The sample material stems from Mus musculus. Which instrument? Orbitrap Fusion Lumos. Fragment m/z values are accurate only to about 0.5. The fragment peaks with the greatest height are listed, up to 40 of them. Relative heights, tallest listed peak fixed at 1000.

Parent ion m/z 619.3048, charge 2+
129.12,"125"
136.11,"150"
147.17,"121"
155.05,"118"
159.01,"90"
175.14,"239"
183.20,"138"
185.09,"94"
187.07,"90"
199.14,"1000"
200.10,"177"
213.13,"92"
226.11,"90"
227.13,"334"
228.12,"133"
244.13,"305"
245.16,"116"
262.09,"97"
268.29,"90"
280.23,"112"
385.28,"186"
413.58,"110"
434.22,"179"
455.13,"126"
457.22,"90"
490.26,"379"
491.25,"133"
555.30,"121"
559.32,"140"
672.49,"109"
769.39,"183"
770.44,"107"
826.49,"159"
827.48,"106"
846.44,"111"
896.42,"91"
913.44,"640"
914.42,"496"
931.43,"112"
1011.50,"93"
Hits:
1. LISGPLS[+79.9663]PMSR, 99%
PTMs: phosphorylation on S7 | Error: +1.0 ppm | Share of listed intensity explained: 57% | Bond coverage: 5 of 10 | From protein: Protein PRRC2A (Prrc2a, Q7TSC1) | Protein's organism: Mus musculus | Order not shown by the fragments: S3-G4, P5-S7, P8-M9
What each peak is:
- 175.14: y1
- 262.09: y2
- 490.26: y4
- 434.22: y7^2+
- 1011.50: y9
- 227.13: b2
- 244.13: y2-H2O
- 559.32: y5-H3PO4
- 280.23: y5-H3PO4^2+
- 672.49: y6-H3PO4
- 769.39: y7-H3PO4
- 826.49: y8-H3PO4
- 913.44: y9-H3PO4
- 457.22: y9-H3PO4^2+
- 199.14: a2
- 491.25: y4 M+1